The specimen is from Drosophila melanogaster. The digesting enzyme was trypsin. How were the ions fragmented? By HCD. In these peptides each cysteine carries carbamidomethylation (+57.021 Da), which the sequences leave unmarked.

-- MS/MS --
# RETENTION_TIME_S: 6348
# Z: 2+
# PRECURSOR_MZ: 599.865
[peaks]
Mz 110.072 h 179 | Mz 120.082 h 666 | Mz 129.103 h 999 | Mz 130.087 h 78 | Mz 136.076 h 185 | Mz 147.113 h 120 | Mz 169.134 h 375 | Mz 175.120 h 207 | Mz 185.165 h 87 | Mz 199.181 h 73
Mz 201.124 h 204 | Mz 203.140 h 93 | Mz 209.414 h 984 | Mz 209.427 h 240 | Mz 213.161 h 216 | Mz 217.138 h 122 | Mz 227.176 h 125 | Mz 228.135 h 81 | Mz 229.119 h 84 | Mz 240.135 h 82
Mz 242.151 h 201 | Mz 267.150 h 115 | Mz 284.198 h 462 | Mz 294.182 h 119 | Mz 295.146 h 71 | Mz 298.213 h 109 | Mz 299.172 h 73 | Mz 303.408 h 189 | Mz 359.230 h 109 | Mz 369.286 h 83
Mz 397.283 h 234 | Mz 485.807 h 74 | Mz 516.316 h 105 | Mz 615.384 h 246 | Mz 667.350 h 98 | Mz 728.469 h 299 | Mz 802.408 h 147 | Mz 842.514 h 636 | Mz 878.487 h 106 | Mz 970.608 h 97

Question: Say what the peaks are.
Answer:
y1 175.120
y4 516.316
y5 615.384
y6 728.469
y7 842.514
y8 970.608
y8 2+ 485.807
b2 229.119
a2 201.124

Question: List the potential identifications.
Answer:
* DLKNLVILDR - 0.99

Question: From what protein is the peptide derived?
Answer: Alcohol dehydrogenase (Adh, P00334), residues 31 to 40 (not unique: other genes encoding it, 1).

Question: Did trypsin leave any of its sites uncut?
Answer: No cut occurred after K3, so the count is 1.